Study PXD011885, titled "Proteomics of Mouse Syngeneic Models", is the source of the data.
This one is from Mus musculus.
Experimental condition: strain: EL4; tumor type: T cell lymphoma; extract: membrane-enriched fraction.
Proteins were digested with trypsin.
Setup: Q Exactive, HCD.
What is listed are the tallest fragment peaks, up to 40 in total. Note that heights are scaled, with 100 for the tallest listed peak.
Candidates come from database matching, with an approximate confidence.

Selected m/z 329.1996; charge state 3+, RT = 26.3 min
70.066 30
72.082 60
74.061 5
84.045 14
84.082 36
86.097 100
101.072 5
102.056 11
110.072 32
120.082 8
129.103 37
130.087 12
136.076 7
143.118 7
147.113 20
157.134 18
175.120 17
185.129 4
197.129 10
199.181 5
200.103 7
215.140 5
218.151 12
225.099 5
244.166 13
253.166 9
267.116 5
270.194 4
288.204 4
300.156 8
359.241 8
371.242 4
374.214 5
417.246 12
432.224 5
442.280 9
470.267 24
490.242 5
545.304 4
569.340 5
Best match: LRAEVAQAK
Match confidence: very high
Modified residues: none
Chemical formula: C42H76N14O13
Theoretical neutral mass: 984.5716 Da
Mass error: +5.4 ppm
Backbone bonds with an ion: 5 of 8
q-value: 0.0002
Protein match: Activator of basal transcription 1 (Abt1, Q9QYL7)
Protein positions: 174-182
Precursor neutral mass: 984.577 Da
Order not fixed by the main ion series: L1-R2, A3-E4, A6-Q7
Annotation: 147.113 (y1) | 74.061 (y1++) | 218.151 (y2) | 417.246 (y4) | 270.194 (b2) | 470.267 (b4) | 569.340 (b5) | 129.103 (y1-H2O) | 130.087 (y1-NH3) | 253.166 (b2-NH3) | 442.280 (a4) | 200.103 (int AQ) | 300.156 (int AEV) | 72.082 (immonium V) | 84.045 (immonium E-H2O) | 84.082 (immonium K-NH3) | 86.097 (immonium L/I) | 101.072 (immonium Q) | 102.056 (immonium E)